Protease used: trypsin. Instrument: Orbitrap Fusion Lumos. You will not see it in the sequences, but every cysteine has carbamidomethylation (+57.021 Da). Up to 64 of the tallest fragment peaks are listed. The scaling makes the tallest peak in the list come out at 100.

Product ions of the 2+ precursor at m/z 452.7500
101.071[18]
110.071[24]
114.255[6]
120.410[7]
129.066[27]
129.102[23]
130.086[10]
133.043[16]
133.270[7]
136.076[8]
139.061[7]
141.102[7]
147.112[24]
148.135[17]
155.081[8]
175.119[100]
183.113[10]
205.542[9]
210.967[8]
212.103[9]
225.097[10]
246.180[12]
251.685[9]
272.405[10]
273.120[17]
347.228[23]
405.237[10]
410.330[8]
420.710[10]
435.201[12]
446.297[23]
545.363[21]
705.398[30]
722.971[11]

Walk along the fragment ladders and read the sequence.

Neutral precursor mass: 903.485 Da, from m/z 452.7500 at charge 2+.

Reading the y ions from the C-terminus, with water plus a proton (19.018) as the start:
y1 147.112: +128.094 = K
y2 246.180: +99.068 = V
y3 347.228: +101.048 = T
y4 446.297: +99.069 = V
y5 545.363: +99.066 = V
y6 705.398: +160.035 = C(+57.02)
Interval from the last y ion to the full peptide (MH+): 199.09 = a mass that would fit A + Q

These steps get as far as <199.09>CVVTVK, leaving the gaps open.

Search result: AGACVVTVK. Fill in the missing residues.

The gap of 199.09 is AGA, calculated 199.096.
Total: 903.485 Da calculated, 903.485 Da from the precursor.

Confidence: 0.99
Marked peaks: 101.071 -> a2, 129.066 -> b2, 129.102 -> y1-H2O, 130.086 -> y1-NH3, 133.043 -> imm C(cam), 147.112 -> y1, 246.180 -> y2, 347.228 -> y3, 446.297 -> y4, 545.363 -> y5, 705.398 -> y6